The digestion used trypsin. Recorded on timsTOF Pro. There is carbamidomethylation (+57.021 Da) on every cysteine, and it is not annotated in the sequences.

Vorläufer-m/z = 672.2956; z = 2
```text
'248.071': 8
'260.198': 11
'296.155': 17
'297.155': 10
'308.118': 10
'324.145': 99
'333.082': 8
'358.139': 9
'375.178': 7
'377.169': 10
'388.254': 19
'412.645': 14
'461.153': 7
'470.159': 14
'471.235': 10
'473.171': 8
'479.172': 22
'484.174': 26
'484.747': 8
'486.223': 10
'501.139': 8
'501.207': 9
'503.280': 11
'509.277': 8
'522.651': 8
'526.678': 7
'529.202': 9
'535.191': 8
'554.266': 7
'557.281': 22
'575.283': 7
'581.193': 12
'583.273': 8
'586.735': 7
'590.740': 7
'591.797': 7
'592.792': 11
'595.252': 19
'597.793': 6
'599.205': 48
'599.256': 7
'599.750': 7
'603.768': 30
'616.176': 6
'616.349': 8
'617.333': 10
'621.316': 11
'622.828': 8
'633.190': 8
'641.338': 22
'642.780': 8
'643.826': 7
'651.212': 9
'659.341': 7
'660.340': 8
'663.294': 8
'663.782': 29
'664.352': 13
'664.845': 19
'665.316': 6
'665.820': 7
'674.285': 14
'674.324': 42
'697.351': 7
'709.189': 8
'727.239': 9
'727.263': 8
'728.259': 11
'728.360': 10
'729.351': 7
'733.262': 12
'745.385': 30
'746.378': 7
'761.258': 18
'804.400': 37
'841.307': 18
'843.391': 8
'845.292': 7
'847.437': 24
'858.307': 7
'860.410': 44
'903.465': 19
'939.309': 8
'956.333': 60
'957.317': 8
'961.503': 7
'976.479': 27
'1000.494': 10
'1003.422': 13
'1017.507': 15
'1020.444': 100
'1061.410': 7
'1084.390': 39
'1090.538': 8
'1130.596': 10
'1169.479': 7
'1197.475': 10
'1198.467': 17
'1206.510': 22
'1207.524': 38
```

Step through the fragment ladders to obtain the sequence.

The precursor has m/z 672.2956 and charge 2+, which gives a neutral mass of 1342.577 Da.

y fragments, read from the C-terminus, starting with one water and one proton (19.018):
y2 260.198: +241.180 = possibly K + L/I (order not shown)
y3 388.254: +128.056 = Q
y4 503.280: +115.026 = D
y5 617.333: +114.053 = N
y6 745.385: +128.052 = Q
y7 860.410: +115.025 = D
y8 1020.444: +160.034 = C(+57.02)
y9 1206.510: +186.066 = W
The whole peptide (MH+) lies 137.07 above the last y ion, matching H

We read the b series from the N-terminus, starting from a proton (1.007):
b2 324.145: +323.138 = possibly H + W (order not shown)
b3 484.174: +160.029 = C(+57.02)
b4 599.205: +115.031 = D
b5 727.263: +128.058 = Q
b6 841.307: +114.044 = N
b7 956.333: +115.026 = D
b8 1084.390: +128.057 = Q
b9 1197.475: +113.085 = L/I
Delta (MH+ - H2O - last b): 128.10 = K

Answer: the peptide is HWCDQNDQLK, with calculated mass 1342.572 Da. The steps do not tell L from I, so the letters chosen there are not shown by the ladders.

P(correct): 99%
Peak labels: 260.198: y2 | 296.155: a2 | 324.145: b2 | 358.139: int. DQN | 388.254: y3 | 412.645: b6-NH3^2 | 470.159: b7-NH3^2 | 484.174: b3 | 503.280: y4 | 581.193: b4-H2O | 595.252: y9-NH3^2 | 599.205: b4 | 603.768: y9^2 | 617.333: y5 | 663.294: prec-H2O^2 | 663.782: prec-NH3^2 | 727.263: b5 | 728.360: y6-NH3 | 745.385: y6 | 841.307: b6 | 843.391: y7-NH3 | 860.410: y7 | 939.309: b7-NH3 | 956.333: b7 | 1003.422: y8-NH3 | 1020.444: y8 | 1084.390: b8 | 1169.479: a9 | 1197.475: b9 | 1206.510: y9